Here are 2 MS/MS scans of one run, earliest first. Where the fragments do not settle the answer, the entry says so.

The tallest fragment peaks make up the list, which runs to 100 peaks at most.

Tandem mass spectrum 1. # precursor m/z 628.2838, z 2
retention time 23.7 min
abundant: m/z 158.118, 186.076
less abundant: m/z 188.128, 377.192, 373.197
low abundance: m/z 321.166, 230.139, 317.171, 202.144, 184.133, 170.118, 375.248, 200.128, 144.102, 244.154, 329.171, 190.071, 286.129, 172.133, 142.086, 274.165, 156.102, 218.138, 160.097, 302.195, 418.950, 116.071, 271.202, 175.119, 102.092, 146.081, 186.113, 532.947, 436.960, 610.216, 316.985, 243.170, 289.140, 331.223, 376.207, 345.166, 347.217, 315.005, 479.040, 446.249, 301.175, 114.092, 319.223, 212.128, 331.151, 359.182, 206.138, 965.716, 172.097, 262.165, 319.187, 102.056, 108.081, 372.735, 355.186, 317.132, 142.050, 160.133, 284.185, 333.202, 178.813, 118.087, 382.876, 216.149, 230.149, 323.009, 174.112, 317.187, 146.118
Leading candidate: no confident match
Neutral mass: 1254.553 Da

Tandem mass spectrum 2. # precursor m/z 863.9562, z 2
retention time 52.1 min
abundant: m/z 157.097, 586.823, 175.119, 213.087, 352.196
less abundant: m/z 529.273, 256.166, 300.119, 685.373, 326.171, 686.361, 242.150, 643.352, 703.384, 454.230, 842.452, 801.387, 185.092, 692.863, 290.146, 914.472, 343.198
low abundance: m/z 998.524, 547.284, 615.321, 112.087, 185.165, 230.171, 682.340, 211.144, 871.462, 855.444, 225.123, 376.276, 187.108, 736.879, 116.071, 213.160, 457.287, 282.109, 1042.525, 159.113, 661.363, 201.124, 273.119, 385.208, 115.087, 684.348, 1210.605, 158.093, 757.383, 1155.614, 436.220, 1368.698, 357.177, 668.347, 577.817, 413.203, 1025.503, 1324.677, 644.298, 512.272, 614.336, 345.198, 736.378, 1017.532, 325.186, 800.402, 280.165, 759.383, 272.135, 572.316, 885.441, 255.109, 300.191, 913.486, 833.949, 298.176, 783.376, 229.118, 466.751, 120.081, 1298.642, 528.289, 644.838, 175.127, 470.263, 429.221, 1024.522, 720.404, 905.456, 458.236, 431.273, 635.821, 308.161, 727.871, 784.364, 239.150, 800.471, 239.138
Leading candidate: unidentified
Neutral mass: 1725.898 Da

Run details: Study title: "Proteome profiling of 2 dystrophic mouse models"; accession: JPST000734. The sample originates from Mus musculus. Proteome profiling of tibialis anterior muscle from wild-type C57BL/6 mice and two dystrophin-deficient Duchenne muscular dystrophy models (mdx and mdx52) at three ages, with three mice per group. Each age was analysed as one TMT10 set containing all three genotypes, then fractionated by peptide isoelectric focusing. Experimental condition: strain: C57BL/6 background; material: tibialis anterior muscle; health: mixed: healthy and Duchenne muscular dystrophy models; time: 16 weeks of age; multiplexed genotypes: wild type, mdx, mdx52 (3 mice each); fraction: IEF fraction 01. Digest: trypsin. Instrument: Q Exactive, HCD.